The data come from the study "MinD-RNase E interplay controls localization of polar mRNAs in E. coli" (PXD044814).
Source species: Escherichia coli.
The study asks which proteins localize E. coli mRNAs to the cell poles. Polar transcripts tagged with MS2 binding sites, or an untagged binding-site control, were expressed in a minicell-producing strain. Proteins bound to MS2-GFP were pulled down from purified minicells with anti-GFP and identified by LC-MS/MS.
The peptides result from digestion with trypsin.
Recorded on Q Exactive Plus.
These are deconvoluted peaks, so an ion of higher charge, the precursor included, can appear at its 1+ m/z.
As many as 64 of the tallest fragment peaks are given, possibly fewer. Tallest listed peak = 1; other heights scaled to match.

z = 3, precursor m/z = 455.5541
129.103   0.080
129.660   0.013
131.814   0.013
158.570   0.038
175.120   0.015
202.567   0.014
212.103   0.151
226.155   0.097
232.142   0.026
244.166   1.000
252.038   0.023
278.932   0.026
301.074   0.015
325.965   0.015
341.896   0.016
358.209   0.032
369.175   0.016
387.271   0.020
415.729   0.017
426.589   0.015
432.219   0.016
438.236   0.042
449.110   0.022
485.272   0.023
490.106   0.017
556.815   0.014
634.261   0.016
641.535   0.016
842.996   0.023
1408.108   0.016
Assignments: 175.120 y1, 232.142 y2, 432.219 y4
Candidate peptides:
  KVEVM(ox)NTDAEGR (90%)
Modifications: oxidation on M5 | Formula: C54H93N17O22S | Matched intensity: 3% | Backbone bonds with an ion: 3 of 11 | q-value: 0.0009 | Protein match: Peptidase B (pepB, P58473) | Residues: 270-281 | Precursor neutral mass: 1363.640 Da